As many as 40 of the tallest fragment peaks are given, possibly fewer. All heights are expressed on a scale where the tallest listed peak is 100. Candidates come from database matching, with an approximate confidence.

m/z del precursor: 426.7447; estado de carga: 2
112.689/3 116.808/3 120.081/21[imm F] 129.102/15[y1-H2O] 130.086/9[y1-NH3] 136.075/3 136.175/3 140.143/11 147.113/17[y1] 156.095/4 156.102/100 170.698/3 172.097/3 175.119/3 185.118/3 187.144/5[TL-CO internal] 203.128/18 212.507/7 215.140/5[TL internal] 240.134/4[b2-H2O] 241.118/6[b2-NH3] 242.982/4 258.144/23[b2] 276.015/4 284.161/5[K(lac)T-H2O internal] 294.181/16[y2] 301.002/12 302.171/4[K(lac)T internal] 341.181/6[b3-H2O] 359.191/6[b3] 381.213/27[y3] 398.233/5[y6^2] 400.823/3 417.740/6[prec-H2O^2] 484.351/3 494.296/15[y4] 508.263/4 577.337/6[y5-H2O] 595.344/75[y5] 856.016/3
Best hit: GK(lac)TLSFK
P(correct): 90%
Explained intensity: 58%
Cleavages seen: 6 of 6
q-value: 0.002
Measured neutral mass: 851.475 Da

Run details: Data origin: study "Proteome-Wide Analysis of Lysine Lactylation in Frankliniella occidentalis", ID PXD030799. The sample comes from Frankliniella sp. BIOUG14947-G11. Conditions of this sample: material: whole insect; extract: anti-lactyllysine immunoaffinity enrichment. The peptides result from digestion with trypsin. The mass spectrometer used was Q Exactive HF, with HCD as the fragmentation method.